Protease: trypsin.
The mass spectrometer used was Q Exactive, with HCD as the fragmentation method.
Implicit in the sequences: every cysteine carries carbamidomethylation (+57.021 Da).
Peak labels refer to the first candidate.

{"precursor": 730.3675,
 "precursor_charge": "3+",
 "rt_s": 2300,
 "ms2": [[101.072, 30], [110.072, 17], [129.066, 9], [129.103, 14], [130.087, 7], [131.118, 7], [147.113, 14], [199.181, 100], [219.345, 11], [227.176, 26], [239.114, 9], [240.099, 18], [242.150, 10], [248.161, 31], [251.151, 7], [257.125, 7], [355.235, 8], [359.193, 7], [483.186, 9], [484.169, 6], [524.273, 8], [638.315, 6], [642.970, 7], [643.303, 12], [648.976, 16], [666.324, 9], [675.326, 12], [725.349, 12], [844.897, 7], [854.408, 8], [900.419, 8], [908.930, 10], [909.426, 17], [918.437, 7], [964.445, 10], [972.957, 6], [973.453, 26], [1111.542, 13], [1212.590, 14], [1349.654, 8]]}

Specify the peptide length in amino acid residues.
18 residues.

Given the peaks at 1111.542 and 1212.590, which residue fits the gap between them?
A residue mass of 101.048, that of threonine (T), matches the observed gap of 101.048.

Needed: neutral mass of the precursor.
The neutral mass is 2188.081 Da, from (m/z − 1.00728) × 3.

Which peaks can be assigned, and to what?
a2 199.18, y2 248.16, imm(Q) 101.07, y16-NH3(2+) 973.45, b2 227.18, y15-NH3(2+) 909.43, imm(H) 110.07, y10 1212.59, y1-H2O 129.10, y1 147.11, y9 1111.54, y6 725.35, y11(2+) 675.33, y15-H2O(2+) 908.93, internal-LQ 242.15, y11-H2O(2+) 666.32, internal-HT 239.11, y11 1349.65, b3 355.24, y4 524.27, y1-NH3 130.09, internal-IH 251.15, y14-H2O(2+) 844.90, internal-QQ 257.13, y3-H2O 359.19, y16-H2O(2+) 972.96, y5 638.32

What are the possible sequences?
LLQQEDIHTSGK[GG]SNFETK (0.99)

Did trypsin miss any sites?
No missed cleavages.

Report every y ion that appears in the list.
y1, y2, y4, y5, y6, y9, y10 and y11.

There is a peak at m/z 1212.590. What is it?
You are looking at y10 at m/z 1212.590, which corresponds to the last 10 residues (TSGKSNFETK), charge 1+.